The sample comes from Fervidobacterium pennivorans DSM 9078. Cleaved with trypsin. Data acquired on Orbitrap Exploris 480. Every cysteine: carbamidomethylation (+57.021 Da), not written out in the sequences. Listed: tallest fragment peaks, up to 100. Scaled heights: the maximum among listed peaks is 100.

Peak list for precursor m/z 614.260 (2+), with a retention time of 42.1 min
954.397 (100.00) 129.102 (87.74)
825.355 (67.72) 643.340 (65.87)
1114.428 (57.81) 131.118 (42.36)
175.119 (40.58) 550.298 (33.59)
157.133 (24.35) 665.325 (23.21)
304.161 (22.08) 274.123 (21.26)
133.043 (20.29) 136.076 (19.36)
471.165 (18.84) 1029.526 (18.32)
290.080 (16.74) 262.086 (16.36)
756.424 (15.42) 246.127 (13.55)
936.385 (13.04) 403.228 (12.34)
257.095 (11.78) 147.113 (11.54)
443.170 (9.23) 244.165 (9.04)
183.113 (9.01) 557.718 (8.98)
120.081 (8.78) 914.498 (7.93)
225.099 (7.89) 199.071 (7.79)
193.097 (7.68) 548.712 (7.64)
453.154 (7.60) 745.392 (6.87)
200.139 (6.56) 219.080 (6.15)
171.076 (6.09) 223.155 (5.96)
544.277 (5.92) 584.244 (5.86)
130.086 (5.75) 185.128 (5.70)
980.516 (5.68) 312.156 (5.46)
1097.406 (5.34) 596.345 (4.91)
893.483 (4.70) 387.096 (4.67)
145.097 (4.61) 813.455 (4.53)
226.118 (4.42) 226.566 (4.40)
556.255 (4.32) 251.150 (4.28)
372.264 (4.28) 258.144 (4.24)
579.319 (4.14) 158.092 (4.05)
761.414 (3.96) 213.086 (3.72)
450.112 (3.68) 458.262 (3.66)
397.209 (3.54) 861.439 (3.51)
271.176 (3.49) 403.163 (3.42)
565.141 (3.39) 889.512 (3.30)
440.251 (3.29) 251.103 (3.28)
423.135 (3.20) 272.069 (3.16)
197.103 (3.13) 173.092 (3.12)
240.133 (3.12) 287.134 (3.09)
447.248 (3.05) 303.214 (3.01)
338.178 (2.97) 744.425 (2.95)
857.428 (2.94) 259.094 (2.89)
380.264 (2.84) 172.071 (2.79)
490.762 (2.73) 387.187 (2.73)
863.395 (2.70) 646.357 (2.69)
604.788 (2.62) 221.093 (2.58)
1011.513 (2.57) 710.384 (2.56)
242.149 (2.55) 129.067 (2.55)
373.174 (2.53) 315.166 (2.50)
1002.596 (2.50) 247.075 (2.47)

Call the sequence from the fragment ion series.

The precursor appears at m/z 614.260 with charge 2+; its neutral mass is 1226.505 Da.

In the y series, reading runs from the C-terminus and begins at water plus a proton (19.018):
y1 175.119: +156.101 = R
y2 304.161: +129.042 = E
y3 403.228: +99.067 = V
y4 550.298: +147.070 = F
y5 665.325: +115.027 = D
y6 825.355: +160.030 = C(+57.02)
y7 954.397: +129.042 = E
y8 1114.428: +160.031 = C(+57.02)
Step from the final y ion to the whole peptide (MH+): 113.08 = L/I

Beginning at a proton (1.007), read the b ions from the N-terminus:
b2 274.123: +273.116 = tentatively C(+57.02) + L/I, or S + W, order unknown
b3 403.163: +129.040 = E

Sequence matched: ICECDFVER (theoretical mass 1226.506 Da). Note that the steps do not separate L from I.

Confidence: near certain, 99%
Ions assigned: y1 175.12, y2 304.16, y3 403.23, y4 550.30, y5 665.33, y6 825.36, y7 954.40, y8 1114.43, y8(2+) 557.72, b2 274.12, b3 403.16, y1-NH3 158.09, y2-NH3 287.13, y7-H2O 936.39, y8-NH3 1097.41, y8-H2O(2+) 548.71, a2 246.13, internal-CE-CO 262.09, internal-CE-H2O 272.07, internal-CE 290.08, internal-CDF 423.14, internal-CEC 450.11, internal-CECD 565.14, imm(F) 120.08, imm(C(cam)) 133.04